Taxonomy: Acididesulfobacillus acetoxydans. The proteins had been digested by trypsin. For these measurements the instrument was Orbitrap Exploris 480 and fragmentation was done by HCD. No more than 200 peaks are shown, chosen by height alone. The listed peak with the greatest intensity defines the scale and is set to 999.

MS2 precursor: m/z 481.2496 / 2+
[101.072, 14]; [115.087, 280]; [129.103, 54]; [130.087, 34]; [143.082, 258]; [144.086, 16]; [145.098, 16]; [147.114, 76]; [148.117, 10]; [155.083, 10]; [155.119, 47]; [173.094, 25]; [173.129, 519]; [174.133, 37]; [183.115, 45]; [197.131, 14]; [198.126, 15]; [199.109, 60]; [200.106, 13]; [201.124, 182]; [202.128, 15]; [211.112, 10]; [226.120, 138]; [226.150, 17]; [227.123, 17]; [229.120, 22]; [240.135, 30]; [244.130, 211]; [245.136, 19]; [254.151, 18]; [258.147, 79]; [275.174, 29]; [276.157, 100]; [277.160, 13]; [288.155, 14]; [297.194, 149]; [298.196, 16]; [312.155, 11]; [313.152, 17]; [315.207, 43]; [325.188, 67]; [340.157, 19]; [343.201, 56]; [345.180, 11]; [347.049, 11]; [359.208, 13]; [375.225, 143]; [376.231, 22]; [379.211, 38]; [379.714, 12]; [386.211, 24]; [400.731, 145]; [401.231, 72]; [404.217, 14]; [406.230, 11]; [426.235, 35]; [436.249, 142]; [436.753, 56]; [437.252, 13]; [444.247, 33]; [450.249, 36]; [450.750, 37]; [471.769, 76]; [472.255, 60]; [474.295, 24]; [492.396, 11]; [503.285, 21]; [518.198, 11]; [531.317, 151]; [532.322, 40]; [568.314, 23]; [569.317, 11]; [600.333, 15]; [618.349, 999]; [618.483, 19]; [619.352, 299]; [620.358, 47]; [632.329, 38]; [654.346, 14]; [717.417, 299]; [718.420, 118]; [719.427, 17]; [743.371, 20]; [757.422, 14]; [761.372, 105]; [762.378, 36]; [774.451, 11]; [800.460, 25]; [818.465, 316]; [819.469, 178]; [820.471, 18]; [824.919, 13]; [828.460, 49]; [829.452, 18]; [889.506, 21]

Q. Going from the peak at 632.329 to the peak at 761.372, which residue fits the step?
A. The match is glutamate (E): gap 129.043, residue mass 129.043.

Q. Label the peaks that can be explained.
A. y1 at 147.11, y2 at 275.17, y3 at 404.22, y4 at 503.29, y5 at 632.33, y6 at 761.37, b2 at 201.12, y1-H2O at 129.10, y1-NH3 at 130.09, y2-NH3 at 258.15, b2-H2O at 183.12, b3-H2O at 312.16, a2 at 173.13, immonium Q at 101.07, y1 iso1 at 148.12, a2 iso1 at 174.13, b2 iso1 at 202.13, y6 iso1 at 762.38

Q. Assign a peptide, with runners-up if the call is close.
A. SLEEVEQK, confident
Likely interfering peptide: AATVSGVVEK/2 at m/z 480.77, with b2 at 143.08, b3 at 244.13, y2 at 276.16, b4 at 343.20, y3 at 375.23, y4 at 474.30, y5 at 531.32, y6 at 618.35, y7 at 717.42, y8 at 818.47, y9 at 889.51